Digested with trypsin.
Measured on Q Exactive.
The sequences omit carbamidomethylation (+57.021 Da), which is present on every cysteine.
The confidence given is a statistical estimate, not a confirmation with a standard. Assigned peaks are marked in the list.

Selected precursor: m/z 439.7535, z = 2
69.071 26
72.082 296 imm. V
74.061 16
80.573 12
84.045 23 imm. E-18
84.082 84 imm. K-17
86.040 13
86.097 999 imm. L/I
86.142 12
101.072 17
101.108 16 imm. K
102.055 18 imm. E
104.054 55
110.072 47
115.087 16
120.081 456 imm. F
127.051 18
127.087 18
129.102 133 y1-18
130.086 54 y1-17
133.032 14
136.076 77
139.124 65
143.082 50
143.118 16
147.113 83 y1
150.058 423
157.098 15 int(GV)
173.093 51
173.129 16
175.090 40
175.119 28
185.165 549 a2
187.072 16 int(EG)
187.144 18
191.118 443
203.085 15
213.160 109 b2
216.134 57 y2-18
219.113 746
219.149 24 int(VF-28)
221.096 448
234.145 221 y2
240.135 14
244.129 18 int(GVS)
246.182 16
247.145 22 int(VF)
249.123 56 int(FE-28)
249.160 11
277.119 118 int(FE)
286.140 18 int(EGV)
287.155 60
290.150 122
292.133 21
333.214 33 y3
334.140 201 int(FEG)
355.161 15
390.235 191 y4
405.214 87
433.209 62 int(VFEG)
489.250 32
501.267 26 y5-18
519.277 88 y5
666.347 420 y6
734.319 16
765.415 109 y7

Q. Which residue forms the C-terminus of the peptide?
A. Lysine [K].

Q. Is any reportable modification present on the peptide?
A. No reportable modification.

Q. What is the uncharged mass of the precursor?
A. 877.492 Da, where the mass equals 2 times (m/z − 1.00728).

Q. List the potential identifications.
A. IVFEGVSK - very high

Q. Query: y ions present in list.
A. y1, y2, y3, y4, y5, y6 and y7.